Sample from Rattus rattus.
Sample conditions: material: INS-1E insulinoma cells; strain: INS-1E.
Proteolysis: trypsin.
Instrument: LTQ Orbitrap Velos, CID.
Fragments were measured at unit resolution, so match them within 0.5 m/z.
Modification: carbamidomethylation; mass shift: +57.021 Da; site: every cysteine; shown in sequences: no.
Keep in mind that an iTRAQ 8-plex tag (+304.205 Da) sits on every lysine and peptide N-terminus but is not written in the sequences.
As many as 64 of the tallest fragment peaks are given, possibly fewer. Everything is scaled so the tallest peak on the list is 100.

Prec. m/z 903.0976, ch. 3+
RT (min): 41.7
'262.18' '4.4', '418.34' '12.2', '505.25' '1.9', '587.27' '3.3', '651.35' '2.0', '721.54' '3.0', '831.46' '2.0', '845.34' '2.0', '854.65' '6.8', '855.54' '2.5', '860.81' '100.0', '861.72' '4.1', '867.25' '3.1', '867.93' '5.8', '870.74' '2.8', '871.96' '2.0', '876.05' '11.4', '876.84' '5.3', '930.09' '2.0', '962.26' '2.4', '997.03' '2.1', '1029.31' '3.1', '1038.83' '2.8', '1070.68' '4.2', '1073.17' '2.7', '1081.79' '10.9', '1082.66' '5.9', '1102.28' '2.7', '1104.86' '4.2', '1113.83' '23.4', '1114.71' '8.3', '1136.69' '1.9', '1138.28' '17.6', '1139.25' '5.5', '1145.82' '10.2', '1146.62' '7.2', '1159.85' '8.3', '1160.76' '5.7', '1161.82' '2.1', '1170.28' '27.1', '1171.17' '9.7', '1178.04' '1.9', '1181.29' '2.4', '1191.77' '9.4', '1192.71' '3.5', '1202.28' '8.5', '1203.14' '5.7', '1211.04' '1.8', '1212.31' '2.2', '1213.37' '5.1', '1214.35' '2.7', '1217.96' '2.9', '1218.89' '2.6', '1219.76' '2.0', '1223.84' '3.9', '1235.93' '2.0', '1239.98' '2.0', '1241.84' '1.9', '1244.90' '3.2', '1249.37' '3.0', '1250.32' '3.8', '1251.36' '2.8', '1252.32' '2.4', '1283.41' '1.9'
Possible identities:
1. LSSEM(ox)NTSTVNSAREELM(ox)ESR (90%)
Modifications: oxidation on M5 and oxidation on M18; Mass error: -1.2 ppm; Cleavages seen: 6 of 20; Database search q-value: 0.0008; Neutral mass: 2706.271 Da; Residues the ladder does not order: S3-E4, M5-S8, T9-E16, L17-E19, S20-R21
Identified fragments:
1170.28	b8+
418.34	b1+
1145.82	y20++
1171.17	b8+ iso1
262.18	y2+
721.54	b4+
1102.28	y19++
651.35	y5+